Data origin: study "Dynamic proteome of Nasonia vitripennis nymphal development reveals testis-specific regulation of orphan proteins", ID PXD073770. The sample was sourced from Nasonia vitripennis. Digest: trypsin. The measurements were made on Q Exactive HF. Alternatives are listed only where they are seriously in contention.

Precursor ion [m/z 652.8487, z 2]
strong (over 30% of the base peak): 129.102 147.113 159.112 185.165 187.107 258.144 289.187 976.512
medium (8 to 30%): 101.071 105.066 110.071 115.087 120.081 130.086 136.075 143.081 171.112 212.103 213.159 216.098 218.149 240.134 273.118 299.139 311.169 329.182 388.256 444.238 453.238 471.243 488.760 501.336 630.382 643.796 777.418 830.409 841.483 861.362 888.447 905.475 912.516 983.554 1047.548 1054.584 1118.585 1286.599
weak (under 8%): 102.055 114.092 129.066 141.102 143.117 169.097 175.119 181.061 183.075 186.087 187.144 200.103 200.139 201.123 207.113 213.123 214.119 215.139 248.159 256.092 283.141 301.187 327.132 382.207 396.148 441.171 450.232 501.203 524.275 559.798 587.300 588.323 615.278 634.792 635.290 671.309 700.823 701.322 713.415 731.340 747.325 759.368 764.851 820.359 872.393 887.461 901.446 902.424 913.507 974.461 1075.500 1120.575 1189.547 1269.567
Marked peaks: [(147.113, "y1 +K"), (218.149, "y2 +A"), (289.187, "y3 +A"), (388.256, "y4 +V"), (501.336, "y5 +L"), (630.382, "y6 +E"), (777.418, "y7 +M(+15.99)"), (905.475, "y8 +Q"), (453.238, "y8 2+"), (976.512, "y9 +A"), (488.760, "y9 2+"), (1047.548, "y10 +A"), (524.275, "y10 2+"), (1118.585, "y11 +A"), (559.798, "y11 2+"), (187.107, "b2 +SV"), (258.144, "b3 +A"), (329.182, "b4 +A"), (129.102, "y1-H2O"), (130.086, "y1-NH3"), (200.139, "y2-H2O"), (201.123, "y2-NH3"), (713.415, "y7-CH4SO"), (887.461, "y8-H2O"), (888.447, "y8-NH3"), (444.238, "y8-H2O 2+"), (912.516, "y9-CH4SO"), (983.554, "y10-CH4SO"), (1054.584, "y11-CH4SO"), (169.097, "b2-H2O"), (240.134, "b3-H2O"), (311.169, "b4-H2O"), (382.207, "b5-H2O"), (159.112, "a2"), (301.187, "a4"), (115.087, "int AA-CO"), (143.081, "int AA"), (143.117, "int VA-CO"), (171.112, "int VA"), (185.165, "int LV-CO"), (200.103, "int AQ"), (213.159, "int LV"), (214.119, "int AAA"), (101.071, "Q immonium"), (102.055, "E immonium")]
Likeliest peptide: SVAAAQM(+15.99)ELVAAK
ID confidence: 99%
Modified residues: oxidation on M7 | Precursor mass error: +1.7 ppm | Protein: Eukaryotic translation initiation factor 3 subunit M (100114669, A0A7M7LIV1) | Position in protein: 373-385 | Protein's organism: Nasonia vitripennis | Neutral mass: 1303.683 Da